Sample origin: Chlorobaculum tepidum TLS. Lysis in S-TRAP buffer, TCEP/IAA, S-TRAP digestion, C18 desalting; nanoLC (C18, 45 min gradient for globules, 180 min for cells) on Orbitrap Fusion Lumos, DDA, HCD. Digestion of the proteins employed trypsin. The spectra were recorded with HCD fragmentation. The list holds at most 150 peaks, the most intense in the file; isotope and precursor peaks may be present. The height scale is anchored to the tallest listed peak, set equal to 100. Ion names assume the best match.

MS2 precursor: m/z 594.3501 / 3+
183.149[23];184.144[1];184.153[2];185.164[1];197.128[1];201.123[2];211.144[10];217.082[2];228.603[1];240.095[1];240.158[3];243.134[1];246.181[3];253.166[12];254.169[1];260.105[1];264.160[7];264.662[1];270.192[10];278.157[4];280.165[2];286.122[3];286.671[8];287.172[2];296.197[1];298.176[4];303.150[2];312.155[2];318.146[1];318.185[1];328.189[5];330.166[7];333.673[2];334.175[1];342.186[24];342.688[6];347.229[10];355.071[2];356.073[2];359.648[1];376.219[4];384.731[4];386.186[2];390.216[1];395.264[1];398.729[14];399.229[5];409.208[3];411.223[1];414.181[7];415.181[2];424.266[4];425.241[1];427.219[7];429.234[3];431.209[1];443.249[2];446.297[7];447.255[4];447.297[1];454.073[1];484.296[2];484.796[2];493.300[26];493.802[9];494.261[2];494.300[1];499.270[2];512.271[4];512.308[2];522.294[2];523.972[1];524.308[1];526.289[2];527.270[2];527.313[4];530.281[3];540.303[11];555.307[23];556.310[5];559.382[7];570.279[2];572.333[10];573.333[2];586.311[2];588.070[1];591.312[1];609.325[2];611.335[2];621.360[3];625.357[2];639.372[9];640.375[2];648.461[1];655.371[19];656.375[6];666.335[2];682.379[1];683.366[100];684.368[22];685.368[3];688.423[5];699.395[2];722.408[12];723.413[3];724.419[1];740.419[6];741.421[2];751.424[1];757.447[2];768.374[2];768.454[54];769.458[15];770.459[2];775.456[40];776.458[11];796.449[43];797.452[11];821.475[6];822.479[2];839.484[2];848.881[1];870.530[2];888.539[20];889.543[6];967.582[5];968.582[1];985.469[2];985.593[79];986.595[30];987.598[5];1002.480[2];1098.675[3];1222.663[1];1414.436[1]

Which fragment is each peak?
IP-CO internal 183.15; IP-CO internal M+1 184.15; LS internal 201.12; IP internal 211.14; SE internal 217.08; EL internal 243.13; y2 246.18; b2-NH3 253.17; b2-NH3 M+1 254.17; MQ internal 260.11; b2 270.19; b5^2 278.16; PLS-H2O internal 280.17; PGM internal 286.12; PLS internal 298.18; LSE-H2O internal 312.16; LSE internal 330.17; b6-NH3^2 333.67; b6-NH3^2 M+1 334.18; b6^2 342.19; b6^2 M+1 342.69; y3 347.23; b7-NH3^2 390.22; b7^2 398.73; b7^2 M+1 399.23; PGMQ internal 414.18; PGMQ internal M+1 415.18; b4 424.27; PLSE internal 427.22; SELV internal 429.23; LSEL internal 443.25; y4 446.30; b8^2 447.26; y4 M+1 447.30; y9-H2O^2 484.30; y9-H2O^2 M+1 484.80; y9^2 493.30; y9^2 M+1 493.80; y9^2 M+2 494.30; a5 527.31; PLSEL internal 540.30; b5 555.31; b5 M+1 556.31; y5 559.38; PLSELV internal 639.37; PLSELV internal M+1 640.38; a6 655.37; a6 M+1 656.38; b6-NH3 666.34; b6 683.37; b6 M+1 684.37; b6 M+2 685.37; y6 688.42; y13-NH3^2 699.40; y7-H2O 757.45; a7 768.45; a7 M+1 769.46; a7 M+2 770.46; y7 775.46; y7 M+1 776.46; b7 796.45; b7 M+1 797.45; y8-H2O 870.53; y8 888.54; y8 M+1 889.54; y9-H2O 967.58; y9-H2O M+1 968.58; y9 985.59; y9 M+1 986.60; y9 M+2 987.60; y10 1098.68; b11 1222.66

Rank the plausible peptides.
1. LRPGMQIPLSELVTVK | 0.99

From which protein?
AcrB/AcrD/AcrF family protein (CT2047, Q8KAV4), residues 813 to 828.